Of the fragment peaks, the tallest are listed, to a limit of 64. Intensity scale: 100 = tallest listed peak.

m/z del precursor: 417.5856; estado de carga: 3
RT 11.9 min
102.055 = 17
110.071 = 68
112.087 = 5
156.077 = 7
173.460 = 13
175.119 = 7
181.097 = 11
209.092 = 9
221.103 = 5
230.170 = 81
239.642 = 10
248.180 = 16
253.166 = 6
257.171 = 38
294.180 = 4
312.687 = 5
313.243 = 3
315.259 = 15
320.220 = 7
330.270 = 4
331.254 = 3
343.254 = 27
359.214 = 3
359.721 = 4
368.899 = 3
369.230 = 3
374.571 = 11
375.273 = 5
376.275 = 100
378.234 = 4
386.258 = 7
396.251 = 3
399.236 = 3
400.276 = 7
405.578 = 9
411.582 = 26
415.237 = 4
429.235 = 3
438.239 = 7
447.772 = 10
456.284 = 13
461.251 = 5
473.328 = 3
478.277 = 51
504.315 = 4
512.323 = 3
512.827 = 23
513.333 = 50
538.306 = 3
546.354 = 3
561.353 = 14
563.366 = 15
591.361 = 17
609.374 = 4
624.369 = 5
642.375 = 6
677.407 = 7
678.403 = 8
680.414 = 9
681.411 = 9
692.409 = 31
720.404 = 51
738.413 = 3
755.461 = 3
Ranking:
  EPLRLEHK(tmt) (confidence 99%)
Modified residues: a TMT 6/10/11-plex tag on K8 | Molecular formula: C53[13C]4H96N15[15N]O15 | Theoretical neutral mass: 1249.7346 Da | Explained intensity: 70% | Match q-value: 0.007 | Protein match: Stabilizer of axonemal microtubules 1 (SAXO1, Q8IYX7) | Residues: 152-159 | Neutral mass: 1249.735 Da | Order not shown by the fragments: none
Assigned peaks: a1 (102.055) | H immonium (110.071) | R-NH3 immonium (112.087) | b2-H2O (209.092) | tag ion (230.170) | b4-H2O++ (239.642) | y2++ (257.171) | y3-H2O++ (312.687) | y4-H2O++ (369.230) | y7+++ (374.571) | y1 (376.275) | y4++ (378.234) | internal RLE (399.236) | prec-H2O+++ (411.582) | b7-H2O++ (429.235) | b7++ (438.239) | y5-NH3++ (447.772) | y5++ (456.284) | b4-H2O (478.277) | y6-NH3++ (504.315) | y6++ (512.827) | y2 (513.333) | y7++ (561.353) | b5-H2O (591.361) | b5 (609.374) | y3-H2O (624.369) | y3 (642.375) | b6-H2O (720.404) | b6 (738.413) | y4 (755.461)

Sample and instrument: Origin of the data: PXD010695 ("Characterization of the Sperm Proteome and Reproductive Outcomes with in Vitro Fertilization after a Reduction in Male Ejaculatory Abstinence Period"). The sample originates from Homo sapiens. Sample conditions: material: sperm from semen; clinical group: normal. Digestion: trypsin. Spectra were recorded on Orbitrap Fusion using HCD fragmentation.